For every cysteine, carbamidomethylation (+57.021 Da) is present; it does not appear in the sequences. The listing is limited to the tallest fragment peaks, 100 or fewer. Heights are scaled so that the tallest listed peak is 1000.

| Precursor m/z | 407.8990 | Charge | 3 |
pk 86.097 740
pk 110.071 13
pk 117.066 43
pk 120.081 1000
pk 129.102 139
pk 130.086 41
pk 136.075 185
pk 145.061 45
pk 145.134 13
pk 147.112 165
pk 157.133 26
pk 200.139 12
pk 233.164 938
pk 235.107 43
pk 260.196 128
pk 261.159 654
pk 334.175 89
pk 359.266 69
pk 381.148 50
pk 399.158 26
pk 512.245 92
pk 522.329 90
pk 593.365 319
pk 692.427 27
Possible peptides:
1. GSGAGSLVAYVLK, 0.99
Modified residues: none
Formula: C55H92N14O17
Monoisotopic mass: 1220.6765 Da
Precursor error: -1.1 ppm
Intensity explained: 44%
Cleavages seen: 7 of 12
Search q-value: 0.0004
Source protein: DNA polymerase III subunit alpha (dnaEA, Q88MG5)
Protein positions: 365-377
Residues whose order the peaks leave open: G1-S2, G3-L7
Labelled peaks: 86.097: imm L/I, 117.066: a2, 129.102: y1-H2O, 130.086: y1-NH3, 136.075: imm Y, 145.061: b2, 147.112: y1, 260.196: y2, 334.175: internal-VAY, 359.266: y3, 399.158: b6-H2O, 512.245: b7-H2O, 522.329: y4, 593.365: y5, 692.427: y6

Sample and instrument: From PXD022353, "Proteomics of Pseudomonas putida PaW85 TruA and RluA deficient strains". Sample species: Pseudomonas putida KT2440. Conditions of this sample: strain: PaW85 (KT2440 isogenic); material: whole cells; genotype: truA deletion; medium: M9 glucose + casamino acids; time: mid-log phase. The proteins underwent trypsin digestion. Measured on LTQ Orbitrap XL.